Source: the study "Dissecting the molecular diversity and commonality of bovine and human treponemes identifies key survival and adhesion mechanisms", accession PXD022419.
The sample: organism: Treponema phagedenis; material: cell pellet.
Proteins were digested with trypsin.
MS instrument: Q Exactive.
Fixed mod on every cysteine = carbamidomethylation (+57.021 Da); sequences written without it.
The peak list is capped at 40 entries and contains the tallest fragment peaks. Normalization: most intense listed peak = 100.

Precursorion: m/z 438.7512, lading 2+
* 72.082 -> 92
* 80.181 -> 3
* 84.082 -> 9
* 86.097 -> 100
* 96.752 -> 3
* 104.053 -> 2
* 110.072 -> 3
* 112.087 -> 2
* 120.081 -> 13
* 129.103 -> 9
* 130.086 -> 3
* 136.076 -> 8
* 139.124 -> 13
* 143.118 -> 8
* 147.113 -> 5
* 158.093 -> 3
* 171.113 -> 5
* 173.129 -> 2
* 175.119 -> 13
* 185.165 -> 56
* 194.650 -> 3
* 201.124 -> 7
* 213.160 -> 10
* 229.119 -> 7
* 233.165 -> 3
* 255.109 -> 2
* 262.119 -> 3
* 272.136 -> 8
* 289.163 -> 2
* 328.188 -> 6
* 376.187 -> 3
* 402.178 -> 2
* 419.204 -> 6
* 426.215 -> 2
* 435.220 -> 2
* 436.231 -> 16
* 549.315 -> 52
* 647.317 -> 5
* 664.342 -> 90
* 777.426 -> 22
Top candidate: VLDLFNR (almost certain)
Modifications: none | Monoisotopic mass: 875.4865 Da | Precursor mass error: +1.5 ppm | Matched intensity: 85% | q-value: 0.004
Annotation:
72.082,imm V
86.097,imm L/I
112.087,imm R-NH3
120.081,imm F
158.093,y1-NH3
175.119,y1
185.165,a2
201.124,int(LD-CO)
213.160,b2
229.119,int(LD)
262.119,int(FN)
272.136,y2-NH3
289.163,y2
328.188,b3
376.187,int(DLF)
419.204,y3-NH3
436.231,y3
549.315,y4
647.317,y5-NH3
664.342,y5
777.426,y6